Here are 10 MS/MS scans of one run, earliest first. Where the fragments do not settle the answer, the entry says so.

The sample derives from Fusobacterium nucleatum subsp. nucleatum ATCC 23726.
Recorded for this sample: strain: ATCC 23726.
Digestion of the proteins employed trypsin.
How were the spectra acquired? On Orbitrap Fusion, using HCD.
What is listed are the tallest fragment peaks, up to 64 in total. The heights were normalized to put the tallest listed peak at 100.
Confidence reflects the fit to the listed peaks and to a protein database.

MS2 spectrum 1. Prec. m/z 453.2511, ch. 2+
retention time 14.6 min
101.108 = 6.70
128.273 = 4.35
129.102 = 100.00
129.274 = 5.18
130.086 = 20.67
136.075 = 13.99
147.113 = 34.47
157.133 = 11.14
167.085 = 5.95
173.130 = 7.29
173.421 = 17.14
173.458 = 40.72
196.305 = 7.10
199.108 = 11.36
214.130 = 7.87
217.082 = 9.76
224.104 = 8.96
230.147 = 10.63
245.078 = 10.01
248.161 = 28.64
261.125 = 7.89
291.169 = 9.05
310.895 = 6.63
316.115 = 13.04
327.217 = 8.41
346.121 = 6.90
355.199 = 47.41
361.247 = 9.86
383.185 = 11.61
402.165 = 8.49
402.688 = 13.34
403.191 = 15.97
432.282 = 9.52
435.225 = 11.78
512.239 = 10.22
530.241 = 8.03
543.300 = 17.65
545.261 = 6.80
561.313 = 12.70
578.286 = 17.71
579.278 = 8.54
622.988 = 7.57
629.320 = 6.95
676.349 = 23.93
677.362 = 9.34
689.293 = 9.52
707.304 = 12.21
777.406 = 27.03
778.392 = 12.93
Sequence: KTN[Deamidated]EALTK
Match probability: 95%
Annotation:
101.11	a1
129.10	y1-H2O
130.09	y1-NH3
147.11	y1
230.15	b2
248.16	y2
316.12	internal-N[Deamidated]EA
361.25	y3
432.28	y4
545.26	b5
561.31	y5
676.35	y6
777.41	y7

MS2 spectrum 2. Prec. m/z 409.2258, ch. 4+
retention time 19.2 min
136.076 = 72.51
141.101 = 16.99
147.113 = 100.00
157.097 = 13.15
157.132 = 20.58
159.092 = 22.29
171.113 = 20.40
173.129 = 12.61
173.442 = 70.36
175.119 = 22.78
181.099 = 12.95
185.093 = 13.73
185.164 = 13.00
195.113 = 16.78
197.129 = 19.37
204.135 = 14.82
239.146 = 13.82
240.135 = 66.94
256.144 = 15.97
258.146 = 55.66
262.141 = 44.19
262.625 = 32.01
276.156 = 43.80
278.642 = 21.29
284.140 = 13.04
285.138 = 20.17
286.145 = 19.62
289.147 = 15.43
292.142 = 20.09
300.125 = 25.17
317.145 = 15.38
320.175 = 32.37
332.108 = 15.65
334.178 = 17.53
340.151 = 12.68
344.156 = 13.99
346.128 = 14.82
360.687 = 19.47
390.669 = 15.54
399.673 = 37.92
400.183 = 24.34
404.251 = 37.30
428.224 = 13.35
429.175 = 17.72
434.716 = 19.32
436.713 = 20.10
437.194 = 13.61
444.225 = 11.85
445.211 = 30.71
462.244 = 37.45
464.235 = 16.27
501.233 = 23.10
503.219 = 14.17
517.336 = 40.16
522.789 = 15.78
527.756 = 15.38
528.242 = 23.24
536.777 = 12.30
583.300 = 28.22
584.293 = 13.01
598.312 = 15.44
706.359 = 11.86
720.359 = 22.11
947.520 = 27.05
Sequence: [Acetyl]-KYQKPSDEVLKEK
Match probability: 90%
Annotation:
136.08	imm. Y
147.11	y1
171.11	b1
258.15	y2-H2O
276.16	y2
332.11	internal-SDE
334.18	b2
404.25	y3
436.71	b7-NH3++
444.23	b3-H2O
445.21	b3-NH3
501.23	b8-NH3++
517.34	y4
522.79	y9++

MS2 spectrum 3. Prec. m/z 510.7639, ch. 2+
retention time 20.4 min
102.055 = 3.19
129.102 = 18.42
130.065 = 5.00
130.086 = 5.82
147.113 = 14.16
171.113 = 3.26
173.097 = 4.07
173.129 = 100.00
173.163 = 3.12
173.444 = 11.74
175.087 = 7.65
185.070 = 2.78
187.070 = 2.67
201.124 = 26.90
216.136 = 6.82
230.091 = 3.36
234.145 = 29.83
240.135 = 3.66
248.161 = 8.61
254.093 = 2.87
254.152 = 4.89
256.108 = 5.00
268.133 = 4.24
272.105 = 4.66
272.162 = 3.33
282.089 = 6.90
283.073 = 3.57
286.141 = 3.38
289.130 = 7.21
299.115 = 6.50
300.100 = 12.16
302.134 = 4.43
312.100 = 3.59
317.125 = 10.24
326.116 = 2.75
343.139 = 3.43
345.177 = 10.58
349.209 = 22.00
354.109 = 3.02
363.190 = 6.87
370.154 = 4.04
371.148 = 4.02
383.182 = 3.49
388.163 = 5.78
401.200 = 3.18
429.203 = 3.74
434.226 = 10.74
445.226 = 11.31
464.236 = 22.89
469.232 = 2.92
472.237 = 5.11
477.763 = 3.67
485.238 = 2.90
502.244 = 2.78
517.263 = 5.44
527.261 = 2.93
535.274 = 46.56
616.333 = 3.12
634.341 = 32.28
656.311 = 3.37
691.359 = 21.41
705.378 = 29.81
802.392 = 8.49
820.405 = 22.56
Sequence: SLEGVAN[Deamidated]TTK
Match probability: 99%
Annotation:
102.06	imm. E
129.10	y1-H2O
130.09	y1-NH3
147.11	y1
171.11	internal-VA
173.13	a2
187.07	internal-EG
201.12	b2
248.16	y2
286.14	internal-EGV
349.21	y3
464.24	y4
517.26	y5-H2O
535.27	y5
616.33	y6-H2O
634.34	y6
691.36	y7
802.39	y8-H2O
820.41	y8

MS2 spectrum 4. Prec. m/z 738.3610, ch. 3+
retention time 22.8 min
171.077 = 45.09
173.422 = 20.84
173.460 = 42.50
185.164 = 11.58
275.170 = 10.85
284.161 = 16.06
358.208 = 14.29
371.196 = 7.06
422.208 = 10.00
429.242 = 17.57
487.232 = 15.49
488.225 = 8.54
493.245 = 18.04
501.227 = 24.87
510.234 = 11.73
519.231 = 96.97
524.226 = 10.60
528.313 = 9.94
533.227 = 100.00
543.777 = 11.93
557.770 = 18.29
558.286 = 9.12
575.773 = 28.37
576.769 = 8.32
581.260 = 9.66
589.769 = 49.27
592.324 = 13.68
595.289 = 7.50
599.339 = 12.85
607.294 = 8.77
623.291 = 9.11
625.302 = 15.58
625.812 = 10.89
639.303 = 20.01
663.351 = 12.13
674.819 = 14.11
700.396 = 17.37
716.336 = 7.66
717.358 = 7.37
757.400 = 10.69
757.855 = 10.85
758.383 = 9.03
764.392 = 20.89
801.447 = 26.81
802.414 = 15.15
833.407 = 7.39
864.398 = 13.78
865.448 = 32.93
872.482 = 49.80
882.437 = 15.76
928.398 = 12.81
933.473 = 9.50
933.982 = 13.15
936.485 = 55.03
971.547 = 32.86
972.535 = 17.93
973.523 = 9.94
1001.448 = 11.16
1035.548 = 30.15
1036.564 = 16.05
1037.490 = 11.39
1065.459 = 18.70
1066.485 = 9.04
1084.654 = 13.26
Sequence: unidentified

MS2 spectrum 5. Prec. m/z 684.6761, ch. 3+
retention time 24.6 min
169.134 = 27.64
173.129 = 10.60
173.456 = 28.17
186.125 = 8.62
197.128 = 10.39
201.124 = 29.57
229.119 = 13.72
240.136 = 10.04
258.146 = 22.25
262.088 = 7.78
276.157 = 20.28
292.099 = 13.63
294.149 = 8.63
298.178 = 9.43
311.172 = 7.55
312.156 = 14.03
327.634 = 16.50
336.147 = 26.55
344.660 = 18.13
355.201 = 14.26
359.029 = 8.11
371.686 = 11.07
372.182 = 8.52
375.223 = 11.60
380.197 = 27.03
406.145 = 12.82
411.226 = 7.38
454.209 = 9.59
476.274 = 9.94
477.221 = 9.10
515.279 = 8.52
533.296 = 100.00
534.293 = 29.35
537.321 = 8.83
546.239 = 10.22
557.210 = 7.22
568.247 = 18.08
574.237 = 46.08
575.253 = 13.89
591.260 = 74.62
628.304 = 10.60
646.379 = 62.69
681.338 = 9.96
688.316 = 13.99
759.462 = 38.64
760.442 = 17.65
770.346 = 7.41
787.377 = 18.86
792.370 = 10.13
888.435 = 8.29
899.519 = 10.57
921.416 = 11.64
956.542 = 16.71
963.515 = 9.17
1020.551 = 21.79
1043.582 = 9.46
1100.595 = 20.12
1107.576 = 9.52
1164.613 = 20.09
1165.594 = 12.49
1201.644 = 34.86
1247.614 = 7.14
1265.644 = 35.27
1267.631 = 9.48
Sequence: GKM[Dioxidation]QNPVTGSGGM[Oxidation]LIGTVEK
Match probability: 85%
Annotation:
169.13	internal-PV-CO
173.13	internal-VT-CO
186.13	b2
197.13	internal-PV
201.12	internal-VT
229.12	internal-VE
258.15	y2-H2O
262.09	internal-GGM[Oxidation]
276.16	y2
292.10	internal-M[Dioxidation]Q
298.18	internal-PVT
311.17	internal-NPV
336.15	b6-NH3++
344.66	b6++
355.20	internal-PVTG
375.22	y3
476.27	y4
477.22	b4
515.28	y5-H2O
533.30	y5
574.24	b5-NH3
591.26	b5
646.38	y6
688.32	b6
759.46	y7
770.35	b7-NH3
787.38	b7
888.44	b8
899.52	y9-CH4SO
956.54	y10-CH4SO
963.52	y9
1020.55	y10
1043.58	y11-CH4SO
1100.60	y12-CH4SO
1107.58	y11
1164.61	y12
1201.64	y13-CH4SO
1247.61	y13-H2O
1265.64	y13

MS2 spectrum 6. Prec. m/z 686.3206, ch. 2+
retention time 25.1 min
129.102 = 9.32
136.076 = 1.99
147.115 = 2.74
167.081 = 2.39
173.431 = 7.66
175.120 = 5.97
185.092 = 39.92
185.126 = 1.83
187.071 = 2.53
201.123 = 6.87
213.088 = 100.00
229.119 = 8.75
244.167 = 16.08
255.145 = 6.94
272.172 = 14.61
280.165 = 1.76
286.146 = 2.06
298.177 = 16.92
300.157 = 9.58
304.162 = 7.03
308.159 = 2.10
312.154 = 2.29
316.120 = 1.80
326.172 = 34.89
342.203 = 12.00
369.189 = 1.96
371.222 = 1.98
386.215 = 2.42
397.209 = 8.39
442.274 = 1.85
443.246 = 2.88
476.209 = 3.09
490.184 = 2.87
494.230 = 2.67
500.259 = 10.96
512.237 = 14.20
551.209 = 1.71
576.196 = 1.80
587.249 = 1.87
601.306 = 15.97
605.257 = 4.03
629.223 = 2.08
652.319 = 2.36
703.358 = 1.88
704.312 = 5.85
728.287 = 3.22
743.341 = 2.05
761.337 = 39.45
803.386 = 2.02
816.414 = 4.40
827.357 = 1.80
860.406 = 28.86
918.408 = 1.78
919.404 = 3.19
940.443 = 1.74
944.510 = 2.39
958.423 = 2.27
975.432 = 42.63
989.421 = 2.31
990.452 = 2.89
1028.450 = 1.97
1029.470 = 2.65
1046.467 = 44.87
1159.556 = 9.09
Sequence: [Delta:H(2)C(2)]-DALADVC[Carbamidomethyl]TGGNPR
Match probability: 80%
Annotation:
175.12	y1
185.09	a2
187.07	internal-AD
213.09	b2
255.15	y2-NH3
272.17	y2
298.18	a3
300.16	internal-LAD
308.16	b3-H2O
326.17	b3
369.19	y3-NH3
386.22	y3
397.21	b4
494.23	b5-H2O
500.26	y5
512.24	b5
601.31	y6
761.34	y7
860.41	y8
975.43	y9
1028.45	y10-H2O
1046.47	y10
1159.56	y11

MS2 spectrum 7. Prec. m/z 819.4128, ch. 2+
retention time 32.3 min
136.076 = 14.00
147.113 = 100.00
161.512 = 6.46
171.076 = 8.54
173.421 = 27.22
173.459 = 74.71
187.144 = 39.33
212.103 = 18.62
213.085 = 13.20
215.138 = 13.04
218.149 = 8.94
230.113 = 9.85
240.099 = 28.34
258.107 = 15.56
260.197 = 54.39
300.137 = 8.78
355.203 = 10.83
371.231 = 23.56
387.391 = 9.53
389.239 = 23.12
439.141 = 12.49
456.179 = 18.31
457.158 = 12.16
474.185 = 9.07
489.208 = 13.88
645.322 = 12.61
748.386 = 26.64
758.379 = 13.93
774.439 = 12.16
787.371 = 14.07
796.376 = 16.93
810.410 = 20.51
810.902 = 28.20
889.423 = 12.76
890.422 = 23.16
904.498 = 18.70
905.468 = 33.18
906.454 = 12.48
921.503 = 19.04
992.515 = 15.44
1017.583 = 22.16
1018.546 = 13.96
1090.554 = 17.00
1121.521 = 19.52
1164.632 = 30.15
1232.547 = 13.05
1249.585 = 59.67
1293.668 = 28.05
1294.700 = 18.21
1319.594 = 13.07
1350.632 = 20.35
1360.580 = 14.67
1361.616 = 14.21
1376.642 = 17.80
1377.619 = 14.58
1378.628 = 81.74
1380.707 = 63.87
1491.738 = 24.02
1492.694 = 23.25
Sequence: [Acetyl]-NTSEFIRPFDEIK
Match probability: 85%
Annotation:
147.11	y1
230.11	a2
240.10	b2-H2O
258.11	b2
260.20	y2
371.23	y3-H2O
389.24	y3
456.18	b4-H2O
457.16	b4-NH3
474.19	b4
748.39	y6
810.41	precursor-H2O++
810.90	precursor-NH3++
890.42	b7
904.50	y7
1017.58	y8
1164.63	y9
1232.55	b10-NH3
1249.59	b10
1293.67	y10
1350.63	a11
1361.62	b11-NH3
1378.63	b11
1380.71	y11
1491.74	b12

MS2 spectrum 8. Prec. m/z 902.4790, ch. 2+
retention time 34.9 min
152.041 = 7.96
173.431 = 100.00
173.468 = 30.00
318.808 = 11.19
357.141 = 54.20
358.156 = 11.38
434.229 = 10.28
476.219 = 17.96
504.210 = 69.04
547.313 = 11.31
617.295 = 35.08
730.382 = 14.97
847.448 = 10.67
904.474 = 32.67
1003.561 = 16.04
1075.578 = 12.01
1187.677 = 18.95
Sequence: [Delta:H(2)C(2)]-SGADFIIAVGGGSVIDTAK
Match probability: 90%
Annotation:
357.14	b4
434.23	y4
476.22	a5
504.21	b5
547.31	y5
617.30	b6
730.38	b7
847.45	y9
904.47	y10
1003.56	y11
1187.68	y13

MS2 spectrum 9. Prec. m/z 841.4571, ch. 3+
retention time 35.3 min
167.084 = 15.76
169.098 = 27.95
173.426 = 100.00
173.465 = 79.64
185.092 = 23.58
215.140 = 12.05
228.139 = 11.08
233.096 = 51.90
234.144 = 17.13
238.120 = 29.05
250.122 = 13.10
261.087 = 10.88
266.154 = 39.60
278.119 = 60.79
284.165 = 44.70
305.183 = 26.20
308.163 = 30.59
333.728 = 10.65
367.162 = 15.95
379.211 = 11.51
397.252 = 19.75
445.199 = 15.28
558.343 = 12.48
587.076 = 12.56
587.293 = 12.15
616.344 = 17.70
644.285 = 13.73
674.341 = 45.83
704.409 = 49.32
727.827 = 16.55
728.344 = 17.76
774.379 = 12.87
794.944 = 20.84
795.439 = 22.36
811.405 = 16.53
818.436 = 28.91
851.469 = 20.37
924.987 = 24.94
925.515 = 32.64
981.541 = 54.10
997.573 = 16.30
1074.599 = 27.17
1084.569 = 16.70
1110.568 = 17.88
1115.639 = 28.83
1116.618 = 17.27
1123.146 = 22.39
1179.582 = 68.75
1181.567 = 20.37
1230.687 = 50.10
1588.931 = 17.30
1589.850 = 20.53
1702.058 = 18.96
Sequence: YNPSVIFLGSTIN[Deamidated]GKDLANIVASK
Match probability: 55%
Also possible: YNPSVIFLGSTLN[Deamidated]GKDLANIVASK (prob. 25%); YNPSVIFLGSTINGKDLAN[Deamidated]IVASK (prob. 5%)
Annotation (top candidate):
234.14	y2
250.12	a2
261.09	b2-NH3
278.12	b2
305.18	y3
674.34	b6
794.94	y16++
795.44	y16++ isotope
851.47	y17++
981.54	y19++
1074.60	y21++
1115.64	y11
1123.15	y22++
1179.58	b11
1230.69	y12

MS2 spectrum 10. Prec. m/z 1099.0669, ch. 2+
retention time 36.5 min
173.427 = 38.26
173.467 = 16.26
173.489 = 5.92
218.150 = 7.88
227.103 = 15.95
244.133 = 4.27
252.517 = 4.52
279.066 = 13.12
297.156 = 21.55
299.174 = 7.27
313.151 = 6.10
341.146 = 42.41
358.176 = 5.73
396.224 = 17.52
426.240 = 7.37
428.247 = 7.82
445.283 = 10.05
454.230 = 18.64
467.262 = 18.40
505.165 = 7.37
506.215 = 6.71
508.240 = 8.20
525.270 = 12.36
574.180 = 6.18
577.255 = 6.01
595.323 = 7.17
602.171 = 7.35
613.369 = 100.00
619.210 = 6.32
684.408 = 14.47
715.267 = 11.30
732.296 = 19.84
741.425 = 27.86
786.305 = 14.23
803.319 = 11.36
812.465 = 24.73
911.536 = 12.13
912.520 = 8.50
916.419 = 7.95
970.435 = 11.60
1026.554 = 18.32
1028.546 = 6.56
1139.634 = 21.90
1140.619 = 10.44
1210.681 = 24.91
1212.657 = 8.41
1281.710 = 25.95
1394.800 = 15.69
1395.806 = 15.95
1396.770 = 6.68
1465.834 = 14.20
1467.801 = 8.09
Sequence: DM[Dioxidation]PENLALAALDVAGAPAQVAK
Match probability: 90%
Annotation:
218.15	y2
227.10	internal-PE
279.07	b2
297.16	internal-PAQ
299.17	internal-NLA
341.15	internal-PEN
396.22	internal-PAQV
428.25	y4-NH3
445.28	y4
454.23	internal-PENL
467.26	internal-PAQVA
505.17	b4
525.27	internal-PENLA
602.17	b5-NH3
613.37	y6
619.21	b5
684.41	y7
715.27	b6-NH3
732.30	b6
741.43	y8
786.31	b7-NH3
803.32	b7
812.47	y9
911.54	y10
916.42	b8
970.44	b9-NH3
1026.55	y11
1139.63	y12
1210.68	y13
1281.71	y14
1394.80	y15
1395.81	y15 isotope
1465.83	y16